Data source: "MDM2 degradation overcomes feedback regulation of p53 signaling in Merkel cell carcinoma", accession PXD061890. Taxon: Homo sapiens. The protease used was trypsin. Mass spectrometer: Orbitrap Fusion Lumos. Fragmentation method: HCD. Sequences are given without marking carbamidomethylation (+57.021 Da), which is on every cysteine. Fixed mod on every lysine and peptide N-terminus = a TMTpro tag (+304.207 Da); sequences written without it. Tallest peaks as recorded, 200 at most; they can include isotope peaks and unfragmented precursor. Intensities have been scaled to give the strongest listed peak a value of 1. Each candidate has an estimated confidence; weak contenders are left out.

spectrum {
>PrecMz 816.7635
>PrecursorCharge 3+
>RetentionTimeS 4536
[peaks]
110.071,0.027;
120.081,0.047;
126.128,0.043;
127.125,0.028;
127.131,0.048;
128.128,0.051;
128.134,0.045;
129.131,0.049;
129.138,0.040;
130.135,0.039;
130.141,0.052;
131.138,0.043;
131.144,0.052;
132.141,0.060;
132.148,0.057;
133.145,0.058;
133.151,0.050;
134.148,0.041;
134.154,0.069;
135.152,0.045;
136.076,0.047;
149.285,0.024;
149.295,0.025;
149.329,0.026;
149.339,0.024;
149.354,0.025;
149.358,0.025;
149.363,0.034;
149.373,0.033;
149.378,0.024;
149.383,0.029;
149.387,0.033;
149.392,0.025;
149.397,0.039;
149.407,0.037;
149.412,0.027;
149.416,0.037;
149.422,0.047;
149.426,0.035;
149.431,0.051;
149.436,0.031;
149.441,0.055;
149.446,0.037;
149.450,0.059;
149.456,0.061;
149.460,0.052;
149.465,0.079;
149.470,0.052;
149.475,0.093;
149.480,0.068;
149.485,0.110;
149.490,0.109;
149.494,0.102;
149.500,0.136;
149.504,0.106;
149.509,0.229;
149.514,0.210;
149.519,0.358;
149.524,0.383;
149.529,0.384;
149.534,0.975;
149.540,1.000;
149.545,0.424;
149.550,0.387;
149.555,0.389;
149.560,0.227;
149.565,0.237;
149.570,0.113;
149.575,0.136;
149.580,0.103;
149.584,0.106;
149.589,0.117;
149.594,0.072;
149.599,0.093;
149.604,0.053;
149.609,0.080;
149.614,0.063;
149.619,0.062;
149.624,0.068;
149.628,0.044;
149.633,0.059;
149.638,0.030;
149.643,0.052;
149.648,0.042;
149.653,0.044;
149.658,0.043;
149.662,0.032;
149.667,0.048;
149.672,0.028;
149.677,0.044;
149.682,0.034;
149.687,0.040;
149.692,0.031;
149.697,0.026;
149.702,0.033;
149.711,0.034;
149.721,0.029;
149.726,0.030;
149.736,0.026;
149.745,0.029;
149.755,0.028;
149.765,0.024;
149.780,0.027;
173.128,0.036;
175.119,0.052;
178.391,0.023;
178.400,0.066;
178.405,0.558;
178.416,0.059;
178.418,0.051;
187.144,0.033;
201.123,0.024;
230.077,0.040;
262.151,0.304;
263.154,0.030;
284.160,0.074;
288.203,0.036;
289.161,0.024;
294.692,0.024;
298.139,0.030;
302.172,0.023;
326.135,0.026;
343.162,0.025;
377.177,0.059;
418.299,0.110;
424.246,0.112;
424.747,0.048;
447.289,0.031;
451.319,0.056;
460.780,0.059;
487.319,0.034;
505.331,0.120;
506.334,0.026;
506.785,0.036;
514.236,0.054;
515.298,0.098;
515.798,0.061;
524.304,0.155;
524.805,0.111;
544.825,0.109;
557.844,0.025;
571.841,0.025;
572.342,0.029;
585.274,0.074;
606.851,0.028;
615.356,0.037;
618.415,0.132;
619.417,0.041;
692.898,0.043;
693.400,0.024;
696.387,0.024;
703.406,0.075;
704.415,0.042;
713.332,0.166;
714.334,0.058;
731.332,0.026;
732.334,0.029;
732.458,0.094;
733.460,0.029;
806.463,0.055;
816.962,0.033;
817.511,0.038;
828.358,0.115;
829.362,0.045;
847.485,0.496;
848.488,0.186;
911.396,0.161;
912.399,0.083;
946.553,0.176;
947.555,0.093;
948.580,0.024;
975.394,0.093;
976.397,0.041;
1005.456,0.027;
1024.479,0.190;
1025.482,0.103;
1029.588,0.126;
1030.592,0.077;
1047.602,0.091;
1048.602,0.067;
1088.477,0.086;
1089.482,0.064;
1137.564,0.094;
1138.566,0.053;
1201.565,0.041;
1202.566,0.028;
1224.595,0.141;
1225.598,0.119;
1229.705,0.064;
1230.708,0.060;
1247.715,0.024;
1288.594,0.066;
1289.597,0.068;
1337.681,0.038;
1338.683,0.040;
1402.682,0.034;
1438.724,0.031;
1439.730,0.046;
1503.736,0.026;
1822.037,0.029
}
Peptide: LSLNDVTLSLLM[+15.9949]DQAHDSR (almost certain)
Elemental formula: C97[13C]7H175N27[15N]2O36S
Calculated mass: 2447.2651 Da
Precursor error: +1.5 ppm
Share of listed intensity explained: 32%
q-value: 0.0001
Ions assigned:
ion	m/z
imm. H	110.071
tag reporter	126.128
tag reporter	127.125
tag reporter	127.131
tag reporter	128.128
tag reporter	128.134
tag reporter	129.131
tag reporter	129.138
tag reporter	130.135
tag reporter	130.141
tag reporter	131.138
tag reporter	131.144
tag reporter	132.141
tag reporter	132.148
tag reporter	133.145
tag reporter	133.151
tag reporter	134.148
tag reporter	134.154
tag reporter	135.152
y1	175.119
y2	262.151
y2 M+1	263.154
y3	377.177
b1	418.299
b2-H2O	487.319
b2	505.331
b2 M+1	506.334
y4	514.236
y5	585.274
b3	618.415
b3 M+1	619.417
y6	713.332
y6 M+1	714.334
b4	732.458
b4 M+1	733.460
y7	828.358
y7 M+1	829.362
b5	847.485
b5 M+1	848.488
y8-CH4SO	911.396
y8-CH4SO M+1	912.399
b6	946.553
b6 M+1	947.555
y8	975.394
y8 M+1	976.397
y9-CH4SO	1024.479
y9-CH4SO M+1	1025.482
b7-H2O	1029.588
b7-H2O M+1	1030.592
b7	1047.602
b7 M+1	1048.602
y9	1088.477
y9 M+1	1089.482
y10-CH4SO	1137.564
y10-CH4SO M+1	1138.566
y10	1201.565
y10 M+1	1202.566
y11-CH4SO	1224.595
y11-CH4SO M+1	1225.598
b9-H2O	1229.705
b9-H2O M+1	1230.708
b9	1247.715
y11	1288.594
y11 M+1	1289.597
y12-CH4SO	1337.681
y12-CH4SO M+1	1338.683
y13-CH4SO	1438.724
y13-CH4SO M+1	1439.730